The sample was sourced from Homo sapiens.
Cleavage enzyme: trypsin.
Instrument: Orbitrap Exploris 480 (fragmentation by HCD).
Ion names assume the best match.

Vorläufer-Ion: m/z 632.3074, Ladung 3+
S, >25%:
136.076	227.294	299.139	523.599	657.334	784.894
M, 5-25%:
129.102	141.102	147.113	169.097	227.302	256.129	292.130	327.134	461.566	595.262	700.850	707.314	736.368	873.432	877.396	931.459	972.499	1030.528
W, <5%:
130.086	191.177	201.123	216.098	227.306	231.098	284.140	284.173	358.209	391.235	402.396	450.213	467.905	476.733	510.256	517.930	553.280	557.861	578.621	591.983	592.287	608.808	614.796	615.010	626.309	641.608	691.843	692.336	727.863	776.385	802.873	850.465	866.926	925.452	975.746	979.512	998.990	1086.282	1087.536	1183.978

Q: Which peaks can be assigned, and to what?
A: 299.139 is a2 | 136.076 is Imm-Y | 784.894 is y14^2 | 657.334 is y11^2 | 523.599 is y14^3 | 700.850 is y12^2 | 256.129 is internal PAS | 169.097 is internal PA | 736.368 is y13^2 | 147.113 is y1 | 931.459 is y8 | 129.102 is y1-18 | 1030.528 is y9 | 141.102 is internal PA-28 | 327.134 is b2 | 284.140 is internal PW | 358.209 is y3 | 130.086 is y1-17 | 692.336 is y12-17^2 | 776.385 is y14-17^2 | 626.309 is precursor-18^3 | 691.843 is y12-18^2 | 608.808 is y10^2

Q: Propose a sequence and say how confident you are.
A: YYPASPWVDNSRTPNK (prob. 99%)